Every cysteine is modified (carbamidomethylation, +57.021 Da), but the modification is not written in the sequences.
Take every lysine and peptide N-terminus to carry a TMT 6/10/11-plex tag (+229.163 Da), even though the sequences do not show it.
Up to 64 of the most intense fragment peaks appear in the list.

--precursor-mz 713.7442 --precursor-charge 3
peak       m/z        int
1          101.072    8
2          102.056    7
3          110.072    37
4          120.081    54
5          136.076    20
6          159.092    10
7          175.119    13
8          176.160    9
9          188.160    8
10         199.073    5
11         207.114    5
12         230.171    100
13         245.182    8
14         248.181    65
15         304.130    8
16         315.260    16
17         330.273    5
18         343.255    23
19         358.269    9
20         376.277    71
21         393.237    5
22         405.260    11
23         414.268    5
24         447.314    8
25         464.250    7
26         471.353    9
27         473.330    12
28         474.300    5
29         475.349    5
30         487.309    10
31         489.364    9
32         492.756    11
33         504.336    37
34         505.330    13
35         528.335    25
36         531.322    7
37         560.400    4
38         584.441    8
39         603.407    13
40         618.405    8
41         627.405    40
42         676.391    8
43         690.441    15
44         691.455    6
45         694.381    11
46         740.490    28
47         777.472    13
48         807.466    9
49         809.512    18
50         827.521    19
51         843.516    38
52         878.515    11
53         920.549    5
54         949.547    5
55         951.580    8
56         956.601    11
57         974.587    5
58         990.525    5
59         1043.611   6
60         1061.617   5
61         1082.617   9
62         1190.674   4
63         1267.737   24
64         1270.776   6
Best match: LGGAVLSFSEATSSVQK
Match confidence: confident, 99%
Elemental formula: C89[13C]8H161N21[15N]2O30 | Mass error: +5.6 ppm | Intensity explained: 54% | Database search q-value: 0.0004 | Observed mass: 2138.211 Da | Order not fixed by the main ion series: G2-A4
Ion assignments: 230.171 cleaved tag, 376.277 y1, 120.081 immonium F, 627.405 b5, 504.336 y2, 740.490 b6, 528.335 b4, 343.255 b1, 827.521 b7, 809.512 b7-H2O, 315.260 a1, 690.441 y4, 603.407 y3, 777.472 y5, 878.515 y6, 487.309 y2-NH3, 358.269 y1-H2O, 101.072 immonium Q, 102.056 immonium E, 1043.611 b9-H2O, 949.547 y7, 974.587 b8, 1061.617 b9, 1190.674 b10
Probably mixed in: IMGYIIEK, charge 2, m/z 712.93; its peaks: 531.322 b3, 618.405 y3, 694.381 b4, 807.466 b5, 920.549 b6, 951.580 y6, 1082.617 y7

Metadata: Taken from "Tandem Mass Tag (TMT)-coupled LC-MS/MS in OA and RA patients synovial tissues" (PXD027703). Sample source (organism): Homo sapiens. Recorded for this sample: run type: fraction series; material: synovial tissue; mixed groups: rheumatoid arthritis pools and osteoarthritis pools; extract: high pH reversed-phase peptide fraction. The proteins had been digested by trypsin. How were the spectra acquired? On Q Exactive, using HCD.